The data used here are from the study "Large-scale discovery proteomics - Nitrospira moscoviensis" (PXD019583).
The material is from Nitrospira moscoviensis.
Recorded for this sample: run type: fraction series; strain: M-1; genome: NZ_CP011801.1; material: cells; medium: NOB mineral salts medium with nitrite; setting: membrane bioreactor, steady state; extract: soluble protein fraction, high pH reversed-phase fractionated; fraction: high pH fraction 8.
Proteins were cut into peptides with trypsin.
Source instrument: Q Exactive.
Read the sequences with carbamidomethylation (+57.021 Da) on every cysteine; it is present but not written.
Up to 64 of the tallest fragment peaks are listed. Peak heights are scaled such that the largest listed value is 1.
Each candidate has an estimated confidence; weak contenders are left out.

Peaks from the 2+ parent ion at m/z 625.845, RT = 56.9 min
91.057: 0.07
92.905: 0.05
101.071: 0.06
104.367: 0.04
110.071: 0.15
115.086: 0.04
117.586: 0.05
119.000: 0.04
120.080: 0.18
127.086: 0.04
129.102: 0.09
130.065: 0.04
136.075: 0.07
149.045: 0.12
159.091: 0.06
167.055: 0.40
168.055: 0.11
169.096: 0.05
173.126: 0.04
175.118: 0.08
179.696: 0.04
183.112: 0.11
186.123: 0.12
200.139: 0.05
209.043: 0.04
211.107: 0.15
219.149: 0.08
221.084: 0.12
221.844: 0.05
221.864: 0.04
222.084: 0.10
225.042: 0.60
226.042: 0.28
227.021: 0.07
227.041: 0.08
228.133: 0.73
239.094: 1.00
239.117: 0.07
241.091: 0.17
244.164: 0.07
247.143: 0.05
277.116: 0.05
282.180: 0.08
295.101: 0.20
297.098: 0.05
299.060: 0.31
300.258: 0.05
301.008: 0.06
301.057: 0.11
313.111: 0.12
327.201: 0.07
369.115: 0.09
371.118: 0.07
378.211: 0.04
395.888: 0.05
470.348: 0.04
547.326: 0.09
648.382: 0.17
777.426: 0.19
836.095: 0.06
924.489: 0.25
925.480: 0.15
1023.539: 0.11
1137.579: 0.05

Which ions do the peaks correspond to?
244.164,y(2) +PK
547.326,y(4) +FR
648.382,y(5) +T
777.426,y(6) +E
924.489,y(7) +F
228.133,b(2) +LN
327.201,b(3) +V
129.102,y(1)-H2O
211.107,b(2)-NH3
200.139,a(2)
120.080,F immonium

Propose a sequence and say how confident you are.
1. LNVFETFRPK (0.99)

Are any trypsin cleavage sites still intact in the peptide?
No site was missed.